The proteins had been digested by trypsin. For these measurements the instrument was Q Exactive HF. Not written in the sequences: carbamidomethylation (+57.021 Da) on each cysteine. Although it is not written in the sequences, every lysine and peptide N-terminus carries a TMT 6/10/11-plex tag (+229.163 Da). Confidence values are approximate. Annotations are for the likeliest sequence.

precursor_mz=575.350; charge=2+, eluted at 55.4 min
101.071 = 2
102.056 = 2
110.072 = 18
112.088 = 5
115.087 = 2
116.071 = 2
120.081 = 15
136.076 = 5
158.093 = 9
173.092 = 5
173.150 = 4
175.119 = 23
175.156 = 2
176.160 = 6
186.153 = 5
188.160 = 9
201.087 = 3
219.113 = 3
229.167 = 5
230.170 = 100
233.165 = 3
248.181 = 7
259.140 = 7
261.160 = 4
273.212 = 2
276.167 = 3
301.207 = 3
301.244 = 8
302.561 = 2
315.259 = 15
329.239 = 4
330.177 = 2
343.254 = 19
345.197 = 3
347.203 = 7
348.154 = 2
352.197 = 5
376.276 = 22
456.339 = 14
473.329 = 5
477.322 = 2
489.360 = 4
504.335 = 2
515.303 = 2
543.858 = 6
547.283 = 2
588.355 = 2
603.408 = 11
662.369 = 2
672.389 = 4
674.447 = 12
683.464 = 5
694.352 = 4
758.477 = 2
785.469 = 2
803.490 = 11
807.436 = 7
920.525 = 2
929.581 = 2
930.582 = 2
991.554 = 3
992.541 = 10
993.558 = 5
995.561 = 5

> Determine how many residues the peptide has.
It contains 8 residues.

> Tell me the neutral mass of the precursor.
1148.685 Da = 2 × (m/z − 1.00728).

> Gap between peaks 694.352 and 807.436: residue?
Subtraction gives 113.084, which matches the residue mass of leucine or isoleucine (L/I) (113.084).

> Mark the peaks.
102.056 -> imm E, 112.088 -> imm R-NH3, 120.081 -> imm F, 158.093 -> y1-NH3, 175.119 -> y1, 230.170 -> intact tag, 259.140 -> y2-NH3, 276.167 -> y2, 315.259 -> a1, 330.177 -> y3-NH3, 343.254 -> b1, 347.203 -> y3, 348.154 -> FAE internal, 456.339 -> b2, 547.283 -> y5, 603.408 -> b3, 674.447 -> b4, 694.352 -> y6, 785.469 -> b5-H2O, 803.490 -> b5, 807.436 -> y7

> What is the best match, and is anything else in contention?
ILFAEATR
P(correct): 0.99